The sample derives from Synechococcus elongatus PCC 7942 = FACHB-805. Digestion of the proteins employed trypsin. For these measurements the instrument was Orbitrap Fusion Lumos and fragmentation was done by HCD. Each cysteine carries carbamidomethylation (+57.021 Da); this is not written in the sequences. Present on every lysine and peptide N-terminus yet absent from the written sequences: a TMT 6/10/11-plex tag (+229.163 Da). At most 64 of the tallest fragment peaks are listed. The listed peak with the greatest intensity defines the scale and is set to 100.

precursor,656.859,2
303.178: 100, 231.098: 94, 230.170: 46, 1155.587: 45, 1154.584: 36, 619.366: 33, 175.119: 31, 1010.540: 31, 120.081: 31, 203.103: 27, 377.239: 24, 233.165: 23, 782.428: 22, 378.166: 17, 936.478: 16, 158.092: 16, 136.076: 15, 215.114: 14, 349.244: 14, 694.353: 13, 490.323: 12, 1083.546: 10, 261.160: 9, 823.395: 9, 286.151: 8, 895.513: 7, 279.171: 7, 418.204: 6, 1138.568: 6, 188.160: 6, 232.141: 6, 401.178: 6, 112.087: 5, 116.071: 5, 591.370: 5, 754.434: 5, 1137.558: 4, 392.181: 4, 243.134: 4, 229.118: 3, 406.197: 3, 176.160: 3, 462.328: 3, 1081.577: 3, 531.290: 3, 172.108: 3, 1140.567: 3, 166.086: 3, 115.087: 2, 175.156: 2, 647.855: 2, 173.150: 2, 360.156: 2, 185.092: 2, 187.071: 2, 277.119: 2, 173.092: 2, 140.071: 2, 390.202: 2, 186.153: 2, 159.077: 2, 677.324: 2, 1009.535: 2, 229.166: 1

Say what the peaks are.
112.087 -> Imm-R-NH3, 120.081 -> Imm-F, 136.076 -> Imm-Y, 158.092 -> y1-NH3, 159.077 -> internal-DA-CO, 175.119 -> y1, 187.071 -> internal-DA, 215.114 -> y2-NH3, 229.118 -> internal-LD, 230.170 -> cleaved tag, 232.141 -> y2, 243.134 -> internal-LE, 286.151 -> y3-NH3, 303.178 -> y3, 349.244 -> a1, 377.239 -> b1, 392.181 -> internal-YLD, 401.178 -> y4-NH3, 406.197 -> internal-LEY, 418.204 -> y4, 462.328 -> a2, 490.323 -> b2, 531.290 -> y5, 591.370 -> a3, 619.366 -> b3, 647.855 -> precursor-H2O 2+, 677.324 -> y6-NH3, 694.353 -> y6, 754.434 -> a4, 782.428 -> b4, 823.395 -> y7, 895.513 -> b5, 936.478 -> y8, 1010.540 -> b6, 1081.577 -> b7

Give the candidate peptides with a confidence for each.
FLEYLDAGR (confidence 0.99)

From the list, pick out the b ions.
b1, b2, b3, b4, b5, b6 and b7.